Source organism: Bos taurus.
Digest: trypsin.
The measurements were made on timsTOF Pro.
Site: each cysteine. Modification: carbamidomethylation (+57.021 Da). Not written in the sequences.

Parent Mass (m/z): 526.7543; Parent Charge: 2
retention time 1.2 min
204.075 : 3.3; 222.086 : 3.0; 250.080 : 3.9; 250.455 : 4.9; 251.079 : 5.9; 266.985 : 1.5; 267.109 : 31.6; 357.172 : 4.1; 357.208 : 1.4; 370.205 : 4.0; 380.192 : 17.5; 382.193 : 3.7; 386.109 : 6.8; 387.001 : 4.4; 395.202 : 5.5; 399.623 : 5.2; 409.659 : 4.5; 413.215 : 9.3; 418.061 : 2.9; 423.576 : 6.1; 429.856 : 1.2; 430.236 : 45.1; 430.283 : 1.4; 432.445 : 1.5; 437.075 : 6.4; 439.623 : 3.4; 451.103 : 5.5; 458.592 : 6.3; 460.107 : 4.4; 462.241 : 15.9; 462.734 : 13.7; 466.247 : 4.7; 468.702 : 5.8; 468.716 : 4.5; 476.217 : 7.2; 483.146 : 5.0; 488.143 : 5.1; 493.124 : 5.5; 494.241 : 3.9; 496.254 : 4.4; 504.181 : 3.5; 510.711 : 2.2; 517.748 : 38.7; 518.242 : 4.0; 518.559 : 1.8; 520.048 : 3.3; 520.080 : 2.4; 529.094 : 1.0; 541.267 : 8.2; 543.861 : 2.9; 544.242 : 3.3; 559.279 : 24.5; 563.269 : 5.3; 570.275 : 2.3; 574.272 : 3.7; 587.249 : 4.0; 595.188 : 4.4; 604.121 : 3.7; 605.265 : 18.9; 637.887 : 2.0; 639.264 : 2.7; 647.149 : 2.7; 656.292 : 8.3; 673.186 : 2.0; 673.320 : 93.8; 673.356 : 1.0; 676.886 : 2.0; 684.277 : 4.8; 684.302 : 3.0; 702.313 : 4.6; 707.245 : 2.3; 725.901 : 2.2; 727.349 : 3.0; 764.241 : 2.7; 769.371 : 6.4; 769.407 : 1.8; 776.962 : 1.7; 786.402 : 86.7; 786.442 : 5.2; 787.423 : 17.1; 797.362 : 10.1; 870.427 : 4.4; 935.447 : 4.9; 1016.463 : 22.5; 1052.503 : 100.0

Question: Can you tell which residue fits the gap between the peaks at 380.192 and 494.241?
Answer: Delta = 114.049; match: asparagine (N) (residue mass 114.043).

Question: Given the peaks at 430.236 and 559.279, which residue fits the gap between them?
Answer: Gap of 129.043 observed, consistent with residue mass 129.043 for glutamate (E).

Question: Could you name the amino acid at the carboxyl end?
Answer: Arginine, R.

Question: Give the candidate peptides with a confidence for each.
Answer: EHLNEPGTR, firm, 99%

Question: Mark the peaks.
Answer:
* 430.236 = y4
* 559.279 = y5
* 673.320 = y6
* 786.402 = y7
* 462.241 = y8++
* 267.109 = b2
* 380.192 = b3
* 494.241 = b4
* 413.215 = y4-NH3
* 541.267 = y5-H2O
* 656.292 = y6-NH3
* 769.371 = y7-NH3
* 476.217 = b4-H2O
* 605.265 = b5-H2O
* 702.313 = b6-H2O
* 517.748 = precursor-H2O++
* 518.242 = precursor-NH3++
* 1052.503 = precursor
* 357.172 = internal-LNE

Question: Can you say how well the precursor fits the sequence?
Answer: Error in ppm: -10.1 (calculated m/z 526.7596).

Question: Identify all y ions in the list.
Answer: y4, y5, y6, y7 and y8.

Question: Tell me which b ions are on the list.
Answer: b2, b3 and b4.